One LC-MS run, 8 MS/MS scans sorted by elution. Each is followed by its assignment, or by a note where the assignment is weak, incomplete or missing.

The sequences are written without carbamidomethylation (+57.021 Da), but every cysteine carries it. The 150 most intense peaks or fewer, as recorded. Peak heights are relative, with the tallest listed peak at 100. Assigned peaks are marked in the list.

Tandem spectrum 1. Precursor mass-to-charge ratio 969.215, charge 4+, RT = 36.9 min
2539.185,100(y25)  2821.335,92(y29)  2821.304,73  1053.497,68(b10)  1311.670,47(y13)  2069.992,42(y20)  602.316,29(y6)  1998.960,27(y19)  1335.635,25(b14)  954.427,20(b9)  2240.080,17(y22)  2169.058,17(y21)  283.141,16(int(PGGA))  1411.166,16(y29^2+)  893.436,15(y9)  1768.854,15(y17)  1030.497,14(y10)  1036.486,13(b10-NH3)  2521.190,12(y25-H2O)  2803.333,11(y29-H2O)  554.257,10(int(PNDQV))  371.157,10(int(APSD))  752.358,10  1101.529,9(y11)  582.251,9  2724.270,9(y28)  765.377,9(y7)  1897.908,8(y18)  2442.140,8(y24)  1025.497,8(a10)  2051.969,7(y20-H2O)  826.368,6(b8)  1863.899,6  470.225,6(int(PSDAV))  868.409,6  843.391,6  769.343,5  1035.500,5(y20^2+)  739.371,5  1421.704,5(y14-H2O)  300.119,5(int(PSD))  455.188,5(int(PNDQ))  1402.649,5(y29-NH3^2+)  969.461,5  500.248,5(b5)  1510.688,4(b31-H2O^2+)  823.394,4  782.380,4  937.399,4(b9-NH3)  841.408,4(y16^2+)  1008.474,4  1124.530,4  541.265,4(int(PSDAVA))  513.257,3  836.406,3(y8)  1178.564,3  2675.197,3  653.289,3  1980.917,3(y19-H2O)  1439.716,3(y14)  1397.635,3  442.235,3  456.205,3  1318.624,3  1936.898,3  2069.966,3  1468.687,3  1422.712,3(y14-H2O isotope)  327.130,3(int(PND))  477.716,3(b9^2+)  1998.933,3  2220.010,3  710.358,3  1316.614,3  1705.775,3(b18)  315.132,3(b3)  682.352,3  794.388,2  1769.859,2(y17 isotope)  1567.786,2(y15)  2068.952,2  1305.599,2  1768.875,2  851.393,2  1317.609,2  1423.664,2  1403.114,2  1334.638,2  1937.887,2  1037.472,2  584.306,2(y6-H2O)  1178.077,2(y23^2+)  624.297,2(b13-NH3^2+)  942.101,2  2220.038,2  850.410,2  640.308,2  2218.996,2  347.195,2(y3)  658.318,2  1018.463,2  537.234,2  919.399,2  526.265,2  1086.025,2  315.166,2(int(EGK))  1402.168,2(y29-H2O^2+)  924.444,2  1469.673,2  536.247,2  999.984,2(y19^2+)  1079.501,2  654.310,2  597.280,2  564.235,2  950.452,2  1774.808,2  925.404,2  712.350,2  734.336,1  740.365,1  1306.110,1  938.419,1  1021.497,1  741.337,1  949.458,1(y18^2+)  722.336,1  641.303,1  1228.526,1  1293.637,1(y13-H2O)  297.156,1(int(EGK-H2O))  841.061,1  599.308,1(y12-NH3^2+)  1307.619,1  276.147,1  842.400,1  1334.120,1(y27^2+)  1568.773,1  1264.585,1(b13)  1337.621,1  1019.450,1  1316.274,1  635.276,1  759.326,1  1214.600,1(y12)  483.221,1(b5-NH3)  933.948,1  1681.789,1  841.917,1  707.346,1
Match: GQEGKPNDQVPGGAPSDAVATESNQQPIAHGAYPGTAEK
Estimated probability: 99%
Close rivals: -
Neutral mass: 3872.831 Da; Order taken from the database: G1-E3, G4-K5, P6-D8, P34-T36, A37-K39

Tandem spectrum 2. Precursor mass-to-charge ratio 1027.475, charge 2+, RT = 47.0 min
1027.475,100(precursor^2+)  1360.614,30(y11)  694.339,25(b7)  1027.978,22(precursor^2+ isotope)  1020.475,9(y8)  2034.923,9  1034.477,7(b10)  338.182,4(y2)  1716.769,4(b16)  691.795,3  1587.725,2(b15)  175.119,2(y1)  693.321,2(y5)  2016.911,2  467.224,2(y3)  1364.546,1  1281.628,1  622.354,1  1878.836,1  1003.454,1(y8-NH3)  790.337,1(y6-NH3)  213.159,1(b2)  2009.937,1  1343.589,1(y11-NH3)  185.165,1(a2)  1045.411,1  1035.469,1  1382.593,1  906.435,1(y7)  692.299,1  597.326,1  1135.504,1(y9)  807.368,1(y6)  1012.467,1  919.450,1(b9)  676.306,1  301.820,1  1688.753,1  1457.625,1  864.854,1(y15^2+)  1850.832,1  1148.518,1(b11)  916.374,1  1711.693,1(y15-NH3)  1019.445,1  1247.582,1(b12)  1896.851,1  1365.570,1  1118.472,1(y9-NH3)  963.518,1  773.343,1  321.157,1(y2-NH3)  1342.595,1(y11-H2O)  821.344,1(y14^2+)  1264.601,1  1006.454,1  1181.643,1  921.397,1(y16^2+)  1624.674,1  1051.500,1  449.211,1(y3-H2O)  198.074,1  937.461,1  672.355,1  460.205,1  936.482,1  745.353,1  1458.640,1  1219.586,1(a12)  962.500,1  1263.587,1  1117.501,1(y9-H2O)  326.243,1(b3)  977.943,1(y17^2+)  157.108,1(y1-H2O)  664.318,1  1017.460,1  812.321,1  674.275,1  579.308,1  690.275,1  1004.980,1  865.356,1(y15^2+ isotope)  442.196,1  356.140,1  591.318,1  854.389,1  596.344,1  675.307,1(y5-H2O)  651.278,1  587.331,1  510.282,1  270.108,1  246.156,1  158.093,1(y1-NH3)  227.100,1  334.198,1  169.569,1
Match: VLISGSDPQDNVNPEEYR and a sodium ion in place of a proton (+21.982 Da), position not fixed by the fragments
Estimated probability: 90%
Close rivals: -
Neutral mass: 2052.935 Da

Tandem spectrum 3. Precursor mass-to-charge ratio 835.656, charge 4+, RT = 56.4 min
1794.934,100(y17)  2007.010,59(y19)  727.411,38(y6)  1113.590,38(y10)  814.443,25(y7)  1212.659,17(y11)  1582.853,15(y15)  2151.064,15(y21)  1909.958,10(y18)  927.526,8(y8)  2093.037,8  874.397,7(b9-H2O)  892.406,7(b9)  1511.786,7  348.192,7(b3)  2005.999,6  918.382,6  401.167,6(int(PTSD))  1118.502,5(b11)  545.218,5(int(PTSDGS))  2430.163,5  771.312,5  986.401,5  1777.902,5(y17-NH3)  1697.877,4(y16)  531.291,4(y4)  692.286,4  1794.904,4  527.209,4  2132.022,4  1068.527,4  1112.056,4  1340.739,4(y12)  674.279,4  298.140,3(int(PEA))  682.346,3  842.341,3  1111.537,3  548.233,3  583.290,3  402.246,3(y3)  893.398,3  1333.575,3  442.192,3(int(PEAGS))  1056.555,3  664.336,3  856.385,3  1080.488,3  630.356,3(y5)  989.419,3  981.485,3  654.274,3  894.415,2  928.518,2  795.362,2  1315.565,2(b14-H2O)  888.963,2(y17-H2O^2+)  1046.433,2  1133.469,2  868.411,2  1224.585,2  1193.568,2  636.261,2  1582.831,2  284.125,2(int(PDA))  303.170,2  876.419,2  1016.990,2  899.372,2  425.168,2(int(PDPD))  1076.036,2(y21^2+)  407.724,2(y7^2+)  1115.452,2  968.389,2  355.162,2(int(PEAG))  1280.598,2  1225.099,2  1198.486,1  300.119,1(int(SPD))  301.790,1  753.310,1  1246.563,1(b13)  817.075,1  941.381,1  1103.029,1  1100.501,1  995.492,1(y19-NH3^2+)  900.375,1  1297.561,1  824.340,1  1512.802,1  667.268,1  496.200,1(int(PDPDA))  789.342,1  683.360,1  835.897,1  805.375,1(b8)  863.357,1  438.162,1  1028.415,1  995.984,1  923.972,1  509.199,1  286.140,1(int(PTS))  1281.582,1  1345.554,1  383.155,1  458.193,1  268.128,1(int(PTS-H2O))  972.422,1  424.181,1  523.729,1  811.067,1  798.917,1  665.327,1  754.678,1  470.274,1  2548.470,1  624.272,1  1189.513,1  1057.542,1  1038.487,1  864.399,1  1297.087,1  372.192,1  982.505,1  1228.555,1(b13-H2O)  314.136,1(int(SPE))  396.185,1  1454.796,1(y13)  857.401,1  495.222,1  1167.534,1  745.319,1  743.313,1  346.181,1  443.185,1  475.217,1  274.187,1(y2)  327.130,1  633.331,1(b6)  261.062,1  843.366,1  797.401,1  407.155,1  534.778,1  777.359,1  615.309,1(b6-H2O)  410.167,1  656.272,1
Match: TVFPTSDGSPEAGSPDPDAGNKVGEISPVEQVR
Estimated probability: 99%
Close rivals: -
Neutral mass: 3338.595 Da; Order taken from the database: T1-F3, P4-S6, D7-G8, P10-E11, A19-G20, G24-E25, V32-R33

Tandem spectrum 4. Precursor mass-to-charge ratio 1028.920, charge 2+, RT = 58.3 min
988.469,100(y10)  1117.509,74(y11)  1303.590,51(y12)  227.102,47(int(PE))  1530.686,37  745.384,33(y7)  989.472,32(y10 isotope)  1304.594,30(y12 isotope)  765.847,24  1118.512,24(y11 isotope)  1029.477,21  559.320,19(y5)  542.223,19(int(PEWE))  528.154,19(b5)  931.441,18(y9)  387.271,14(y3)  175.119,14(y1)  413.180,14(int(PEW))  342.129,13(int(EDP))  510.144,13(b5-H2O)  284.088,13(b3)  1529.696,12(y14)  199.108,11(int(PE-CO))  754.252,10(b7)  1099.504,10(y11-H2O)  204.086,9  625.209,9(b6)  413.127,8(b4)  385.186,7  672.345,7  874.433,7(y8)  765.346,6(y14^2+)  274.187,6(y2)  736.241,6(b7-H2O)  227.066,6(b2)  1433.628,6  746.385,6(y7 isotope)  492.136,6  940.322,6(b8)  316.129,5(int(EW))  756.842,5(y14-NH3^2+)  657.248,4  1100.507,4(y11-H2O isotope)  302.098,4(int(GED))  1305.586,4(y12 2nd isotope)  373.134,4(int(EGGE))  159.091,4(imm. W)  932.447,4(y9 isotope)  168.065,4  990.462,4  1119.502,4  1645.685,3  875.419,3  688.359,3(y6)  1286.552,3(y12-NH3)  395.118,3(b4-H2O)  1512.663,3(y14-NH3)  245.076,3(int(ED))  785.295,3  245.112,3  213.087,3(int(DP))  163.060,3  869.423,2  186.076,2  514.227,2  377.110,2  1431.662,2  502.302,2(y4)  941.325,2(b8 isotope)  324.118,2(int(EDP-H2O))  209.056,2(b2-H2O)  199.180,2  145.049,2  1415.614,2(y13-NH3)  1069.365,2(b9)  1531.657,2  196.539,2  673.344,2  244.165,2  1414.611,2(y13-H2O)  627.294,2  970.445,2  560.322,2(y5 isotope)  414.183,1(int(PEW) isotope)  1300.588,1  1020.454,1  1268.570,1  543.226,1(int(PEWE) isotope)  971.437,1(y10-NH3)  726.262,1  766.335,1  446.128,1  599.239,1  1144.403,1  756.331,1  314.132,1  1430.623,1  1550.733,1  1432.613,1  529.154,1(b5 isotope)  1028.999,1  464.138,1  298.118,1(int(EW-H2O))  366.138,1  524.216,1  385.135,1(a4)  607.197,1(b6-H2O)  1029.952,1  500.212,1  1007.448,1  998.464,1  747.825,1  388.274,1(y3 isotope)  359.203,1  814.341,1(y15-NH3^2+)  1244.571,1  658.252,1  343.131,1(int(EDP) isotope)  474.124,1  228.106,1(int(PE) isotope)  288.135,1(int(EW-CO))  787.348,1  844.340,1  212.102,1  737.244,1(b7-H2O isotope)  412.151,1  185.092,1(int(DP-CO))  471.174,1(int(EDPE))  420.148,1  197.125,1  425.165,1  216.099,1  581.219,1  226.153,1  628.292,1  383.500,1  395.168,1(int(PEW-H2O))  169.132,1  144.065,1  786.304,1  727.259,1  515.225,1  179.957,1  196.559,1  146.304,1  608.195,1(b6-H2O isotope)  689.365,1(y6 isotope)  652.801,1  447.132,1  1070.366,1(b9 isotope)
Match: EN[Ammonia-loss]GEDPEWEGGEGEGDIVR
Estimated probability: 75%
Close rivals: -
Neutral mass: 2055.825 Da

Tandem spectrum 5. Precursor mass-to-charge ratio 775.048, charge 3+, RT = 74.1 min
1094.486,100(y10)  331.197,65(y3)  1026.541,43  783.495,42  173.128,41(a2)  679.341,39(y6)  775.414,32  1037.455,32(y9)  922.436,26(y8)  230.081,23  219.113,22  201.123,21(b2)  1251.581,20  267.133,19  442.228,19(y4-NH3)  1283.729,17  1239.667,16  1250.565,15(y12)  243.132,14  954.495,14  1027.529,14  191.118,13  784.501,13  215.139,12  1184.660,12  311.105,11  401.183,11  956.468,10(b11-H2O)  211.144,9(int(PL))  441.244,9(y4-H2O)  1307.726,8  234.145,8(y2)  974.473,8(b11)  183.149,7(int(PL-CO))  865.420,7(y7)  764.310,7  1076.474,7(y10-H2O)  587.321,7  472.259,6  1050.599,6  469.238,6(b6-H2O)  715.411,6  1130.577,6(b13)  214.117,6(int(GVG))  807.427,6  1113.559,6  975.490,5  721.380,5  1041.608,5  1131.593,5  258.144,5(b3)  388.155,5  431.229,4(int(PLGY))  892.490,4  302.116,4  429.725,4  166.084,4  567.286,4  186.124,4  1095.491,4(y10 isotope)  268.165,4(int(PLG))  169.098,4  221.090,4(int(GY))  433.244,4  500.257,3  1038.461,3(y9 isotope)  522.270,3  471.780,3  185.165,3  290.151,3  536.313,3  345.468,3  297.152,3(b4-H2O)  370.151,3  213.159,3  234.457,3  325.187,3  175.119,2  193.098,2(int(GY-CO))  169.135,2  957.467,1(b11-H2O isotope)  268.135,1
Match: SLGGATPLGYGVGVGN[Deamidated]GWGYQPSK
Estimated probability: 90%
Close rivals: -
Neutral mass: 2322.122 Da; Order taken from the database: S1-L2, G4-G11, G19-Q21, S23-K24

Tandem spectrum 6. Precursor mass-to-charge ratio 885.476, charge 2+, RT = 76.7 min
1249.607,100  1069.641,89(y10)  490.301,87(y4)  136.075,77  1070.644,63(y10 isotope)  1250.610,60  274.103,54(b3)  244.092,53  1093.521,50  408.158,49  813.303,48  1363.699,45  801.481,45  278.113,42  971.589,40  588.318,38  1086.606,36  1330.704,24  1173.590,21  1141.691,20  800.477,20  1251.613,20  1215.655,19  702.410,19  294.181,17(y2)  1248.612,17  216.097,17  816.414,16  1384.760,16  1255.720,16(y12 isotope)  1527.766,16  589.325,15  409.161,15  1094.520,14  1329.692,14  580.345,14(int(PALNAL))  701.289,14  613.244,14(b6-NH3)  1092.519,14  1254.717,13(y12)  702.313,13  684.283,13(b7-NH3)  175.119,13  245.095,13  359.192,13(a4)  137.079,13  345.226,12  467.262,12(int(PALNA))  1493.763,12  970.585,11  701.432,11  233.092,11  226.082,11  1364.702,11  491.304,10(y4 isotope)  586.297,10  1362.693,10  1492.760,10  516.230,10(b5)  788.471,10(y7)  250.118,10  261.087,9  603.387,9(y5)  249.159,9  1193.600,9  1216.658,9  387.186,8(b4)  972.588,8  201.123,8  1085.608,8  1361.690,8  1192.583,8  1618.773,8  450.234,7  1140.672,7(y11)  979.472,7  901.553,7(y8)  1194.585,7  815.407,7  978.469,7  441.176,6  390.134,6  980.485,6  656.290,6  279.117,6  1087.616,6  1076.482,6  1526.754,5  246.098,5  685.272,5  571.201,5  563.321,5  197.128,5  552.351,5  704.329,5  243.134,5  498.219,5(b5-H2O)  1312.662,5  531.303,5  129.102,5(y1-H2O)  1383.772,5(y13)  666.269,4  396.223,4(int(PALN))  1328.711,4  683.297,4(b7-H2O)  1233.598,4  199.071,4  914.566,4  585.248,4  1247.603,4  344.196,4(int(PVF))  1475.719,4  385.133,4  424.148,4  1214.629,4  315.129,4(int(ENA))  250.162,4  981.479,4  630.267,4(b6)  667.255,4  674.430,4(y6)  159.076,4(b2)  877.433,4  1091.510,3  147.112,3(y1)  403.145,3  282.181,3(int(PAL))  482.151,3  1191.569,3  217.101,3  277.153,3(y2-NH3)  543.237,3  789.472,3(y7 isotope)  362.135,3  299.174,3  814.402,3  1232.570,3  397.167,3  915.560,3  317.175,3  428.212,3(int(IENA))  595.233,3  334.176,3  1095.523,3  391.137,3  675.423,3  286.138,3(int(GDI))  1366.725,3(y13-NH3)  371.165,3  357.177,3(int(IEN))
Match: TGDIENAPALNALPVFK
Estimated probability: 99%
Close rivals: -
Neutral mass: 1768.937 Da; Order taken from the database: T1-G2, P8-A9, P14-V15

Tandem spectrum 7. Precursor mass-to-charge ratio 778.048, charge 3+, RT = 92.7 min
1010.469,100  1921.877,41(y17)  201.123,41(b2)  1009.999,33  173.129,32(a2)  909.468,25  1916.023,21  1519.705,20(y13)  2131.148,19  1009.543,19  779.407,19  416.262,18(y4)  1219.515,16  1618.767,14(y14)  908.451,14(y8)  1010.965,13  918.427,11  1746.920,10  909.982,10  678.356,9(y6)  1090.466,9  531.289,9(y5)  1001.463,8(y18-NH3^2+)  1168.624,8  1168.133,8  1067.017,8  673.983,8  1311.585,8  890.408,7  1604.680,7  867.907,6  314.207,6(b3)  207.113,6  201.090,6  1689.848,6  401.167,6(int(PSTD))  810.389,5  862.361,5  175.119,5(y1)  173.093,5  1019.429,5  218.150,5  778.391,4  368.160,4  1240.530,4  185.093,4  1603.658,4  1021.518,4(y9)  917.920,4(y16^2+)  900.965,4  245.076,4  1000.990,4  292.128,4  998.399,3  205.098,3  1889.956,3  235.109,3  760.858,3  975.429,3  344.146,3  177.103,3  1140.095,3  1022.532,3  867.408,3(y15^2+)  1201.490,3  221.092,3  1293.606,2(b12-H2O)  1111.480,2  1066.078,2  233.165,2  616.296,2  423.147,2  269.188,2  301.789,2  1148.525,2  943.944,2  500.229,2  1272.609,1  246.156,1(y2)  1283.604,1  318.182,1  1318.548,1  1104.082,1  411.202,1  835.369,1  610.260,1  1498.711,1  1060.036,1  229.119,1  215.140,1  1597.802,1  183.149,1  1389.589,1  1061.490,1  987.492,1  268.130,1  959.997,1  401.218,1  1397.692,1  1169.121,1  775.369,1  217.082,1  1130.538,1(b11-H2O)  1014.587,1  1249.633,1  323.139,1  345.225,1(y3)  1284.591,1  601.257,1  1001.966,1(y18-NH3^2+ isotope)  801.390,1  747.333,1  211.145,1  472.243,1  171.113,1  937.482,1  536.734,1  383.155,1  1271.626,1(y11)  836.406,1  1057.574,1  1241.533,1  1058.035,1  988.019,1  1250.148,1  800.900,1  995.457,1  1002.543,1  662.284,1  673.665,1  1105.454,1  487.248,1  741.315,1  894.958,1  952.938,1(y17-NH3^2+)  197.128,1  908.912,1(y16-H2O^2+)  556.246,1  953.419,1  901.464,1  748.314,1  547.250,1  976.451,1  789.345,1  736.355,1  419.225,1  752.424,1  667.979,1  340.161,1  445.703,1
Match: SLLPSTDVPESYIETFDAVAR plus a sodium ion in place of a proton (+21.982 Da), site not determined
Estimated probability: 90%
Close rivals: -
Neutral mass: 2331.122 Da

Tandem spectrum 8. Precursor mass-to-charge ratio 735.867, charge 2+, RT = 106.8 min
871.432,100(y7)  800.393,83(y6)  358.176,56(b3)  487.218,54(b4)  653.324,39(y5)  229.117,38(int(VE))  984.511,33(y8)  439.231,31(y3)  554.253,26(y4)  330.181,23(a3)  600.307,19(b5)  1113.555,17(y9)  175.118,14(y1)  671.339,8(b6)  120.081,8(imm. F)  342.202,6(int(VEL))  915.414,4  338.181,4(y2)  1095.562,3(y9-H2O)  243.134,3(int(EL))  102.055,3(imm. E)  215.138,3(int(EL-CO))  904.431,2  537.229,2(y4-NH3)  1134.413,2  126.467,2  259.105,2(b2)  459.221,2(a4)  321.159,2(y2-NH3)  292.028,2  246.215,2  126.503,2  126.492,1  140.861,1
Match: [Glu->pyro-Glu]-EFVELAFVDTYR
Estimated probability: 75%
Close rivals: -
Neutral mass: 1469.719 Da

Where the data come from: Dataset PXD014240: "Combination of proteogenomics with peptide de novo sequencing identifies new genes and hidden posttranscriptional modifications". The sample comes from Sordaria macrospora. Sample details: strain: R19027 (wild type); genotype: wild type; genome: PRJNA391581; material: mycelium; time: 7 days; medium: BMM liquid medium; method: trypsin digestion, pH 8. Protein digestion was performed with trypsin.